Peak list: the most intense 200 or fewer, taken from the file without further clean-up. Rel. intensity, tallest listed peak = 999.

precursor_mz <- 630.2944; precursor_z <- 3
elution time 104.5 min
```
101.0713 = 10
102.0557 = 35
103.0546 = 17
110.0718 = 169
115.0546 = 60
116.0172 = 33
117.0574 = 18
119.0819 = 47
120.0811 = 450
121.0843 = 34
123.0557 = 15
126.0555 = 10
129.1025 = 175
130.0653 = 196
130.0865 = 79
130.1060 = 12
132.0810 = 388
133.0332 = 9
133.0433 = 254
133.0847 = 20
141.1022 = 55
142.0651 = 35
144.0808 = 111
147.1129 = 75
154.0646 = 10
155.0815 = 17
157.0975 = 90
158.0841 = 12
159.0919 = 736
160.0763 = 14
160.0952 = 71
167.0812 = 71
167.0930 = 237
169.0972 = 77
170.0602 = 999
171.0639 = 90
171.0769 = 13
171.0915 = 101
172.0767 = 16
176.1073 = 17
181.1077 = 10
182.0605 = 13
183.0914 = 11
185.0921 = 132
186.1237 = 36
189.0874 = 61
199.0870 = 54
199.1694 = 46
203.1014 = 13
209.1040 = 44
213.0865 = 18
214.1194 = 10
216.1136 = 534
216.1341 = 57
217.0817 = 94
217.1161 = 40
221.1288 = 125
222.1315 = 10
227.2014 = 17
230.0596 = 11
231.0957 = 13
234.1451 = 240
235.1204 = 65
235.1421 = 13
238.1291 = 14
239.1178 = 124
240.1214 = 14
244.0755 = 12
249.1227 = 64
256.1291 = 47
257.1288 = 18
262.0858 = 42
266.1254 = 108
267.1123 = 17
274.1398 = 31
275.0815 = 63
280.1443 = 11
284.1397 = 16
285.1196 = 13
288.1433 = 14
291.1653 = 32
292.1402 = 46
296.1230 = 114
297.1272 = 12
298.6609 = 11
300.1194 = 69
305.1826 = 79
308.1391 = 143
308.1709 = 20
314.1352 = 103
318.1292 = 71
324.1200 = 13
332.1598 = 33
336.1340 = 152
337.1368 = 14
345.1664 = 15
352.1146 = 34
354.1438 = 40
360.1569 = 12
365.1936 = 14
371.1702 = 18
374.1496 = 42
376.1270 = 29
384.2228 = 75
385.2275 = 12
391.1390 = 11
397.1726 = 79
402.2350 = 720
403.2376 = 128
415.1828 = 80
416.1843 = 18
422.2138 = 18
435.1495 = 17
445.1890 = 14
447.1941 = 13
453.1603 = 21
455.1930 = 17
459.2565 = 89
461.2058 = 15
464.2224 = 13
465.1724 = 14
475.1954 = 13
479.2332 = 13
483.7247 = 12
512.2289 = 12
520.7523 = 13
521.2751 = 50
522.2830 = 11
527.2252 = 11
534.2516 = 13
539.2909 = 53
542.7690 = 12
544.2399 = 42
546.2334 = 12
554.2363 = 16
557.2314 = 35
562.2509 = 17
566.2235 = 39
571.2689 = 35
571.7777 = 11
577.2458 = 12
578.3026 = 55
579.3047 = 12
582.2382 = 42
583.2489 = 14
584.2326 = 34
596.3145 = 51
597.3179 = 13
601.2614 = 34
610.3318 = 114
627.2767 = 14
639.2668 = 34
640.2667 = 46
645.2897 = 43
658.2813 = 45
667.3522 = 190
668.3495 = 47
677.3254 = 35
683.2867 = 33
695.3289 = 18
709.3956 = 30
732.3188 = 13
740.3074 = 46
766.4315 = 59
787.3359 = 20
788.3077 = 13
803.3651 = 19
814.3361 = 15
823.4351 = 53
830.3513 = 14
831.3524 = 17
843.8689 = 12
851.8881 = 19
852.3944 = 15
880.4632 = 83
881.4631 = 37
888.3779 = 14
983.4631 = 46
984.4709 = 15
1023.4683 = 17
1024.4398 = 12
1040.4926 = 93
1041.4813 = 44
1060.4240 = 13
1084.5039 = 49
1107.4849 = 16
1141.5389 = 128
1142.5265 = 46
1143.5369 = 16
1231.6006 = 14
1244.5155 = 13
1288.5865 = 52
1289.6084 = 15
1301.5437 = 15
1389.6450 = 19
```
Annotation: y1 +K = 147.1129; y2 +S = 234.1451; y3 +A = 305.1826; y4 +P = 402.2350; y5 +H[Carbamidomethyl] = 596.3145; y5²⁺ = 298.6609; y6 +A = 667.3522; y8 +NV = 880.4632; y9 +C[Carbamidomethyl] = 1040.4926; y9²⁺ = 520.7523; y10 +T = 1141.5389; y10²⁺ = 571.2689; y12 +TF = 1389.6450; y12²⁺ = 695.3289; y14²⁺ +SE = 803.3651; y15²⁺ +P = 851.8881; b2 +WP = 284.1397; b3 +S = 371.1702; b5 +ET = 601.2614; y1-H2O = 129.1025; y1-NH3 = 130.0865; y2-H2O = 216.1341; y4-H2O = 384.2228; y5-H2O = 578.3026; y9-NH3 = 1023.4683; y9-NH3²⁺ = 512.2289; b2-H2O = 266.1254; b5-H2O = 583.2489; int PAS = 256.1291; int PSE-H2O = 296.1230; int SET-H2O = 300.1194; int PSE = 314.1352; int SET = 318.1292; int VAH[Carbamidomethyl] = 365.1936; int C[Carbamidomethyl]NV = 374.1496; int TC[Carbamidomethyl]N = 376.1270; int PSET = 415.1828; int C[Carbamidomethyl]NVA = 445.1890; int TC[Carbamidomethyl]NV = 475.1954; int NVAH[Carbamidomethyl] = 479.2332; int PSETF = 562.2509; Imm-E = 102.0557; Imm-H = 110.0718; Imm-F = 120.0811; Imm-C(cam) = 133.0433; Imm-W = 159.0919; Imm-F iso1 = 121.0843; y1-H2O iso1 = 130.1060; Imm-W iso1 = 160.0952; int PSE-H2O iso1 = 297.1272; y4-H2O iso1 = 385.2275; y4 iso1 = 403.2376; int PSET iso1 = 416.1843; y5-H2O iso1 = 579.3047; y5 iso1 = 597.3179; y6 iso1 = 668.3495; y15²⁺ iso1 = 852.3944; y8 iso1 = 881.4631
Best hit: WPSETFTC[Carbamidomethyl]NVAH[Carbamidomethyl]PASK
Conf.: fair
Runners-up: none found
Measured neutral mass: 1887.861 Da

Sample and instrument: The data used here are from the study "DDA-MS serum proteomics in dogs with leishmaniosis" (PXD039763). The biological source of the sample is Canis lupus familiaris. Sample conditions: material: serum; extract: SCX elution 100 mM NH4HCO3. Digestion of the proteins employed trypsin. MS instrument: Q Exactive.